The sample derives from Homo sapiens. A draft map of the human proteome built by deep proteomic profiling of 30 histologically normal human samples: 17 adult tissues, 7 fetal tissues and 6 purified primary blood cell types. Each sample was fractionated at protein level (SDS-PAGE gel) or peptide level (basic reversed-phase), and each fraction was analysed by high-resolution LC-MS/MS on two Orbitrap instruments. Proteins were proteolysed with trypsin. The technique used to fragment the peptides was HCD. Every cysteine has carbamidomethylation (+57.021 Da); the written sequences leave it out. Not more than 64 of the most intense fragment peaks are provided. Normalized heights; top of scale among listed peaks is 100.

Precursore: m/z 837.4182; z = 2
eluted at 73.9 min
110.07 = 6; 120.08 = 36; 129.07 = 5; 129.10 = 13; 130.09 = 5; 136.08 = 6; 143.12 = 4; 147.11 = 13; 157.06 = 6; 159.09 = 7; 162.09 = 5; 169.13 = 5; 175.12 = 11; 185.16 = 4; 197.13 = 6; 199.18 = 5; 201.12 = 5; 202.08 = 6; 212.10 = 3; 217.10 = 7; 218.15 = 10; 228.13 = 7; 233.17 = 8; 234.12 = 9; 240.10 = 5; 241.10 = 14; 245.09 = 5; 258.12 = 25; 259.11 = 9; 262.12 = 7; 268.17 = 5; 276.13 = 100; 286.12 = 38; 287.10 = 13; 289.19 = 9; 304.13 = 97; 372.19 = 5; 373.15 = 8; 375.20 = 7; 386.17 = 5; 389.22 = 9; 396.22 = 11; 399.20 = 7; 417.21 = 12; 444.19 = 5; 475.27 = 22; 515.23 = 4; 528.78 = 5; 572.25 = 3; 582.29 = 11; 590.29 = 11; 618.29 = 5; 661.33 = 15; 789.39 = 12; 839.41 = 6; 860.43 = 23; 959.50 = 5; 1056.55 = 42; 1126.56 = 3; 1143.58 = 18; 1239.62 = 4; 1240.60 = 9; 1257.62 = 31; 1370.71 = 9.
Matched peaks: 147.11 is y(1) | 218.15 is y(2) | 289.19 is y(3) | 475.27 is y(4) | 590.29 is y(5) | 661.33 is y(6) | 789.39 is y(7) | 860.43 is y(8) | 959.50 is y(9) | 1056.55 is y(10) | 528.78 is y(10)^2 | 1143.58 is y(11) | 1257.62 is y(12) | 1370.71 is y(13) | 157.06 is b(1) | 304.13 is b(2) | 417.21 is b(3) | 618.29 is b(5) | 129.10 is y(1)-H2O | 130.09 is y(1)-NH3 | 201.12 is y(2)-NH3 | 1126.56 is y(11)-NH3 | 1239.62 is y(12)-H2O | 1240.60 is y(12)-NH3 | 286.12 is b(2)-H2O | 287.10 is b(2)-NH3 | 399.20 is b(3)-H2O | 129.07 is a(1) | 276.13 is a(2) | 389.22 is a(3) | 169.13 is int(PV-CO) | 197.13 is int(PV) | 202.08 is int(NS) | 228.13 is int(IN) | 258.12 is int(WA) | 268.17 is int(PVA) | 373.15 is int(ADW) | 375.20 is int(FIN) | 386.17 is int(AQAD) | 396.22 is int(PVAQ) | 444.19 is int(ADWA) | 582.29 is int(PVAQAD) | 120.08 is immonium F | 159.09 is immonium W
Ranked matches:
- [Acetyl]-NFINSPVAQADWAAK (99%)
Modified residues: acetylation on the N-terminus
Calculated monoisotopic mass: 1672.8209 Da
Precursor error: +0.6 ppm
Matched intensity: 85%
Backbone bonds with an ion: 14 of 14
Protein match: Myosin-11 (MYH11, P35749)
Location: 19-33
Measured neutral mass: 1672.822 Da